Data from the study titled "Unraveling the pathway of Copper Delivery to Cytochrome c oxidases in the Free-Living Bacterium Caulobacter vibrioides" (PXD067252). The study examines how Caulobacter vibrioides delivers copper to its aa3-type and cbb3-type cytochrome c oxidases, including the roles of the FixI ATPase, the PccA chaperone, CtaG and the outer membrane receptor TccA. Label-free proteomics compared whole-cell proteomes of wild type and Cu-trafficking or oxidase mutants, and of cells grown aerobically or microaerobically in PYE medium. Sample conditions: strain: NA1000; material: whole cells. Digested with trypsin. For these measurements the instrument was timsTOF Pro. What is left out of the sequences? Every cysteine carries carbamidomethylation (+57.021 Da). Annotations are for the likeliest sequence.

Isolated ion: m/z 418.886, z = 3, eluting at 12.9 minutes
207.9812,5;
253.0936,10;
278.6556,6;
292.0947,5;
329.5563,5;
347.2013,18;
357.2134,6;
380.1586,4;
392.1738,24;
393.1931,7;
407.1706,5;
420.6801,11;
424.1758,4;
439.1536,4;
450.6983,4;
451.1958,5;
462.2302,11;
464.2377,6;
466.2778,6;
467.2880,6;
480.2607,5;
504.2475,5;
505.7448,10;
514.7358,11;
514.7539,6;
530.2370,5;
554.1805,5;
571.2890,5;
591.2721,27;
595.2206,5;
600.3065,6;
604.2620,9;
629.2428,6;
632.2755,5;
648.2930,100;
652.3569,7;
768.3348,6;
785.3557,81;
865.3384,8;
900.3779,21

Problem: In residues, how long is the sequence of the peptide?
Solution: Residue count: 11.

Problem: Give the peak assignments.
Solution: 253.0936 (internal DH); 347.2013 (y3); 357.2134 (internal LKD); 439.1536 (internal DHGE); 450.6983 (y8^2+); 451.1958 (y8^2+ isotope); 462.2302 (y4); 505.7448 (y9-H2O^2+); 514.7358 (y9^2+); 571.2890 (y10^2+); 591.2721 (y5); 648.2930 (y6); 768.3348 (y7-NH3); 785.3557 (y7); 900.3779 (y8)

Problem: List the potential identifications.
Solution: LLKDHGEDATR, probability 99%

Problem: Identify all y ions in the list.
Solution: y3, y4, y5, y6, y7, y8, y9 and y10.

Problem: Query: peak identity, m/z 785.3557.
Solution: The peak at m/z 785.3557 comes from y7, that is, the last 7 residues (HGEDATR), charge 1+.

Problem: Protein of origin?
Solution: Zinc metalloprotease (CCNA_00921, A0A0H3C6T5), residues 166 to 176.

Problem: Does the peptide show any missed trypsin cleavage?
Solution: 1 altogether: after K3.